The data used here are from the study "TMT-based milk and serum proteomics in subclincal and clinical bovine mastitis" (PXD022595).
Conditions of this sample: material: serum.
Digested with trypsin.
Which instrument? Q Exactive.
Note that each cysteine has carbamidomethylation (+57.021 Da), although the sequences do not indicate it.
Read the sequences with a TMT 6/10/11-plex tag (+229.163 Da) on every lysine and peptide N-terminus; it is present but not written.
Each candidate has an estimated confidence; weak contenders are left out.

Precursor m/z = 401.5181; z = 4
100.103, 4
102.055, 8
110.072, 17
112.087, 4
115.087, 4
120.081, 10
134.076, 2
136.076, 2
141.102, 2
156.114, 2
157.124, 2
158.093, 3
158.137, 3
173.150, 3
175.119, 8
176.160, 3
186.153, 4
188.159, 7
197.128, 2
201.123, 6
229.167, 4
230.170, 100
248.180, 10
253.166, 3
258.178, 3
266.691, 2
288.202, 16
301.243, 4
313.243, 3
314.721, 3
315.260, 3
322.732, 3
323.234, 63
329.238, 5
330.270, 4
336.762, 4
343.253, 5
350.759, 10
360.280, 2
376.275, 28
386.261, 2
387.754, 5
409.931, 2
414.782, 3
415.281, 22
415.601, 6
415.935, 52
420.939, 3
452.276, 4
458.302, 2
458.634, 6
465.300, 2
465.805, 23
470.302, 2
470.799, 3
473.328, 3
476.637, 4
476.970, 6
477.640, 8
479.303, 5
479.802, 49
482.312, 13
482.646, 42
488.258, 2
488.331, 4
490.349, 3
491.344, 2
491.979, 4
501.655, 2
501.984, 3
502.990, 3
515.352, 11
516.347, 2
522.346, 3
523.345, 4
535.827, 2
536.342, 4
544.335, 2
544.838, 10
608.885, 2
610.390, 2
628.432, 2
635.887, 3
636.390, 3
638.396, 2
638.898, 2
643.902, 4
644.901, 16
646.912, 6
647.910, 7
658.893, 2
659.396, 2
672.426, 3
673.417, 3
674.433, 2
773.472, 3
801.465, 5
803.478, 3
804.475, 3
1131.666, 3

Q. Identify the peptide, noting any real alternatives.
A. LKEEIRK
Posterior probability: 0.90
Also possible: -

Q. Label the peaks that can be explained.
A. 102.055 = immonium E | 112.087 = immonium R-NH3 | 230.170 = intact tag | 258.178 = y2-NH3++ | 266.691 = y2++ | 314.721 = y3-NH3++ | 315.260 = a1 | 323.234 = y3++ | 343.253 = b1 | 350.759 = b2++ | 376.275 = y1 | 387.754 = y4++ | 409.931 = b6+++ | 415.281 = b3++ | 420.939 = y6+++ | 452.276 = y5++ | 470.799 = b4-H2O++ | 479.802 = b4++ | 515.352 = y2-NH3 | 536.342 = b5++ | 628.432 = y3-NH3

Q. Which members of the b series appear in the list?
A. b1, b2, b3, b4, b5 and b6.

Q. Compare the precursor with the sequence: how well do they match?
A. Referenced to the computed m/z of 401.5182, the error is -0.3 ppm.

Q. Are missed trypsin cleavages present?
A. The missed-cleavage count is 2, with no cut after K2 and R6.